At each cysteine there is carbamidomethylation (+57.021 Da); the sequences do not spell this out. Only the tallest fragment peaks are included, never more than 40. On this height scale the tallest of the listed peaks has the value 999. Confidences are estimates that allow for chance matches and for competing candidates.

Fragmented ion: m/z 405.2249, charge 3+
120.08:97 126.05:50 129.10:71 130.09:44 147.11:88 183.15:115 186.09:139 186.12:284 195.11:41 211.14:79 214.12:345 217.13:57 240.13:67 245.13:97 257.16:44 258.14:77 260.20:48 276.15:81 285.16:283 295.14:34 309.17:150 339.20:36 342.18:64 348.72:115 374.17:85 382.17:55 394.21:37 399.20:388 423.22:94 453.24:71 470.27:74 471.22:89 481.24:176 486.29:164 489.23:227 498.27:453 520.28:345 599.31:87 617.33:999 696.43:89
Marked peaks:
147.11,y1
276.15,y2
423.22,y3
520.28,y4
617.33,y5
309.17,y5++
214.12,b2
285.16,b3
399.20,b4
498.27,b5
129.10,y1-H2O
130.09,y1-NH3
258.14,y2-H2O
382.17,b4-NH3
481.24,b5-NH3
186.12,a2
257.16,a3
470.27,a5
186.09,int(AN)
195.11,int(PP)
217.13,int(PF-CO)
245.13,int(PF)
342.18,int(PPF)
374.17,int(PFE)
471.22,int(PPFE)
120.08,Imm-F
Best match: NVANVVPPFEK [confident, 99%]
Monoisotopic mass: 1212.6503 Da
Precursor error: +2.1 ppm
Explained intensity: 79%
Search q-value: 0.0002
Observed mass: 1212.653 Da

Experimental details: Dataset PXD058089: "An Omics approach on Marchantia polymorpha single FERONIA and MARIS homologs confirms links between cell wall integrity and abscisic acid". The material is from Marchantia polymorpha. Sample conditions: run type: fraction series; material: thallus with rhizoids; pooled conditions: Tak-1, Tak-2, Mpfer-1, Mpmri-1; extract: strong cation exchange fractionation; fraction: SCX fraction 6. Proteolysis was carried out with trypsin. These are HCD spectra acquired on Q Exactive Plus.